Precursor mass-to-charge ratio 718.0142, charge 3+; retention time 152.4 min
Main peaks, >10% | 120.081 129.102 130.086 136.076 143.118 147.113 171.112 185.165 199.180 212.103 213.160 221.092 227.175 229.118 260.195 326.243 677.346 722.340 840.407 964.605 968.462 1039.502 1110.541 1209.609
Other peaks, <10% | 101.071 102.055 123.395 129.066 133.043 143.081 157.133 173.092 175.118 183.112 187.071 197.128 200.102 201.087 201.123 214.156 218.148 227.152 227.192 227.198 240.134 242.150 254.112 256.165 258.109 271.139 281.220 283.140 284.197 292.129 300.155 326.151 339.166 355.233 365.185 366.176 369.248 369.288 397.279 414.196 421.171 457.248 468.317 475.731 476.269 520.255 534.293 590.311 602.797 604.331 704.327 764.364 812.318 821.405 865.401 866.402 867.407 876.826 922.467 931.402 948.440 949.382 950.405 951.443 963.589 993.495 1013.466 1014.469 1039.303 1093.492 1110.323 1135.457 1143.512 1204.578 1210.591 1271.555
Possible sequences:
  QLNSTDAFAPNATVGTNSTSR (prob. 0.90)
Elemental formula: C88H142N28O35; Calculated mass: 2151.0192 Da; Matched intensity: 11%; Backbone bonds with an ion: 7 of 20; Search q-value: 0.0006; Protein match: Uncharacterized protein (TRIADDRAFT_37214, B3RPD7); Order taken from the database: Q1-L2, N3-A9, P10-N11, G15-S20
Explained peaks:
101.07	a(1)
120.08	imm. F
175.12	y(1)
214.16	a(2)
242.15	b(2)
339.17	b(3)-NH3
602.80	y(12)^2
704.33	y(7)-H2O
722.34	y(7)
821.41	y(8)
922.47	y(9)
931.40	b(9)-NH3
948.44	b(9)
993.50	y(10)
1204.58	y(12)
Likely interfering peptide: ILVAAQYSNTDIK [z=2] - y(1) 147.11, b(2) 227.18, y(2) 260.20, b(3) 326.24, b(4) 397.28, b(5) 468.32, y(4) 476.27, y(5) 590.31, y(6) 677.35, y(7) 840.41, y(8) 968.46, y(9) 1039.50, y(10) 1110.54, y(11) 1209.61

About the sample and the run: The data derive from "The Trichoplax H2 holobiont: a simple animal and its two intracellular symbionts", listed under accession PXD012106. Biological source: Trichoplax sp. H2. Sample conditions: material: whole animals. Protease for the digest: trypsin. Acquisition: HCD on Q Exactive.